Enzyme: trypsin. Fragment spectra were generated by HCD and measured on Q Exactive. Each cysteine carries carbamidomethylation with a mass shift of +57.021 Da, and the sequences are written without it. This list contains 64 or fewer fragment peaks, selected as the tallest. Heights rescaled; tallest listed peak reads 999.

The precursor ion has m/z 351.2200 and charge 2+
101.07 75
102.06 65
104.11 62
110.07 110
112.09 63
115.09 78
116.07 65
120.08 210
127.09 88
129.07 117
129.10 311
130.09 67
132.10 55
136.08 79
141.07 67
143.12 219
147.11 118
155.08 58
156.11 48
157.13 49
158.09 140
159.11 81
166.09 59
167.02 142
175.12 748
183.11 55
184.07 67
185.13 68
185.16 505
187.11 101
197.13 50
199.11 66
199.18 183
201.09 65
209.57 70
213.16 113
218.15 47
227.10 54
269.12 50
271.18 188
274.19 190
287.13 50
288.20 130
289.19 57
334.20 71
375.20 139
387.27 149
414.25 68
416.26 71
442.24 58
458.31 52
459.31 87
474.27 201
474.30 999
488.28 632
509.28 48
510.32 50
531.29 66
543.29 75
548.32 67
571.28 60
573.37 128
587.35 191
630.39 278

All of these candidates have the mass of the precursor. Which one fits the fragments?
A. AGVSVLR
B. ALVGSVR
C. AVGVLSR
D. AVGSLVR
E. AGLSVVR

A: AGVSVLR. Tally of matched b and y ions: 7 for A, 4 for B, 3 for C, 5 for D and 5 for E.

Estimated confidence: 99%
Peak annotations: 175.12 is y1 | 288.20 is y2 | 387.27 is y3 | 474.30 is y4 | 573.37 is y5 | 630.39 is y6 | 129.07 is b2 | 158.09 is y1-NH3 | 271.18 is y2-NH3 | 101.07 is a2 | 112.09 is Imm-R-NH3